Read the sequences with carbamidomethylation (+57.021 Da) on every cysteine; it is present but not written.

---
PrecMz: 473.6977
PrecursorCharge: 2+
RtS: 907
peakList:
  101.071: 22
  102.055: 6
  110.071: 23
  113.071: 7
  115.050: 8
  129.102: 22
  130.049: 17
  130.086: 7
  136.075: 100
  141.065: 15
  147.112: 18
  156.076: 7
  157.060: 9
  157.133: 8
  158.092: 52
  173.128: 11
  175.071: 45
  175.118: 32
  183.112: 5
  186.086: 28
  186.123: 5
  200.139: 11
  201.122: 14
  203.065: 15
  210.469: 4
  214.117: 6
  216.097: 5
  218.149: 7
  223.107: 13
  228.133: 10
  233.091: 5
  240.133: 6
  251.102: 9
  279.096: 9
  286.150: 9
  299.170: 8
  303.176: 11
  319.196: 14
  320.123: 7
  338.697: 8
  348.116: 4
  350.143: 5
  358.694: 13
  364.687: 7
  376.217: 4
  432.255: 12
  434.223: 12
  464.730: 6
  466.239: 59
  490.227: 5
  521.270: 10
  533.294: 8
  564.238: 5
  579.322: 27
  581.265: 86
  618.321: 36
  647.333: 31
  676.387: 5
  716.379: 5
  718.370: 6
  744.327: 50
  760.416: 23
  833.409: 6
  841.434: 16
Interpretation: DSYDYQR (very high)
Molecular formula: C40H55N11O16
Precursor mass error: -2.1 ppm
Intensity explained: 50%
Cleavages seen: 5 of 6
Precursor neutral mass: 945.381 Da
Cleavage: one end was not made by the enzyme
Fragment assignments:
immonium Q 101.071
immonium Y 136.075
y1-NH3 158.092
a2 175.071
y1 175.118
b2 203.065
int. SY-CO 223.107
int. SY-H2O 233.091
int. SY 251.102
int. YD 279.096
y2-NH3 286.150
y2 303.176
b3-H2O 348.116
y3 466.239
y4-NH3 564.238
y4 581.265
y5 744.327

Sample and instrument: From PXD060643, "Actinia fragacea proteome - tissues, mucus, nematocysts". Species of origin: Actinia fragacea. For digestion, trypsin was used. How were the spectra acquired? On Q Exactive HF, using HCD.